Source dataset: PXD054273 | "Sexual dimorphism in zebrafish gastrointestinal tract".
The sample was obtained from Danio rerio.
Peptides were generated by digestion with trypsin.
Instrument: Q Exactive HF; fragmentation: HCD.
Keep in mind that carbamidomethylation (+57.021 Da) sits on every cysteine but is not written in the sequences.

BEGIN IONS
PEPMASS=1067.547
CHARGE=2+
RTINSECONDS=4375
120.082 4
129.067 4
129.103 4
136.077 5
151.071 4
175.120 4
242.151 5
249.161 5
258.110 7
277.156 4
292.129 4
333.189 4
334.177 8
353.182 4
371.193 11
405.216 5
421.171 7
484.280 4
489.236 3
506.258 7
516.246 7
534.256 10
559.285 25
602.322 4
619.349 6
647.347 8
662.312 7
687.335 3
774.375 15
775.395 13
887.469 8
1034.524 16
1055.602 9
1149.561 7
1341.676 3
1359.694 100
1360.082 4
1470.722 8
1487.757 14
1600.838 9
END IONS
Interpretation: LYGAELQPLDFISQPEASR
Confidence in the match: confident, 99%
Runners-up: none in contention
Modified residues: none
Molecular formula: C96H148N24O31
Cleavages seen: 14 of 18
From protein: Serpin B6 (serpinb1l3, Q7T309)
Residues: 112-130
Stretches of unproven order: L1-Y2, P8-L9, P15-E16, A17-S18
Peak assignments: imm F (120.082) | GA internal (129.067) | imm Y (136.077) | y1 (175.120) | LQ internal (242.151) | a2 (249.161) | GAE internal (258.110) | b2 (277.156) | YGA internal (292.129) | y3 (333.189) | b3 (334.177) | ELQ-18 internal (353.182) | ELQ internal (371.193) | b4 (405.216) | YGAE internal (421.171) | b5-18 (516.246) | b5 (534.256) | y5 (559.285) | a6 (619.349) | b6 (647.347) | y6 (687.335) | y7 (774.375) | b7 (775.395) | y8 (887.469) | y9 (1034.524) | y10 (1149.561) | y12-18 (1341.676) | y12 (1359.694) | y13-17 (1470.722) | y13 (1487.757) | y14 (1600.838)